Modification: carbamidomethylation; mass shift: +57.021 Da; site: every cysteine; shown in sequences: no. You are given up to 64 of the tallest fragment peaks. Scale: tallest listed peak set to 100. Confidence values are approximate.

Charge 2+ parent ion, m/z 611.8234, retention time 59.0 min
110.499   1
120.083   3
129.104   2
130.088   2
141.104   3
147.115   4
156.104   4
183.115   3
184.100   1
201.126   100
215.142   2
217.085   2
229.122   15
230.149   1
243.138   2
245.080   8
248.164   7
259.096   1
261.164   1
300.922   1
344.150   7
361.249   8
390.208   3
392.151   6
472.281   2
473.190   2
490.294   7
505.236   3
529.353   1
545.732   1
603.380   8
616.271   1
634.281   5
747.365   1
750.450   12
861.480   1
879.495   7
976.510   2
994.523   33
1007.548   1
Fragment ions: 147.12: y1, 248.16: y2, 361.25: y3, 490.29: y4, 603.38: y5, 750.45: y6, 879.50: y7, 994.52: y8, 229.12: b2, 344.15: b3, 473.19: b4, 129.10: y1-H2O, 130.09: y1-NH3, 472.28: y4-H2O, 861.48: y7-H2O, 976.51: y8-H2O, 201.13: a2, 215.14: LT internal, 217.09: DE-CO internal, 243.14: LE internal, 245.08: DE internal, 261.16: FL internal, 390.21: EFL internal, 392.15: DEF internal, 505.24: IDEF internal, 120.08: immonium F
Candidate: DIDEFLELTK
How sure: confident
Modified residues: none | Chemical formula: C55H87N11O20 | Mass error: +15.8 ppm

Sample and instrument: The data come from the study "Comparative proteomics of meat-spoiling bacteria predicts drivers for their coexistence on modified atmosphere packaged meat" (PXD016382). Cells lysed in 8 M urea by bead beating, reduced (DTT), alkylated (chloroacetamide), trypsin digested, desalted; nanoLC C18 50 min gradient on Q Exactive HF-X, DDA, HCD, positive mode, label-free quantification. Conditions of this sample: material: bacterial cells; medium: meat simulation medium; time: exponential growth phase. The peptides come from proteins digested with trypsin. Tandem mass spectra were obtained on Q Exactive HF-X by means of HCD fragmentation.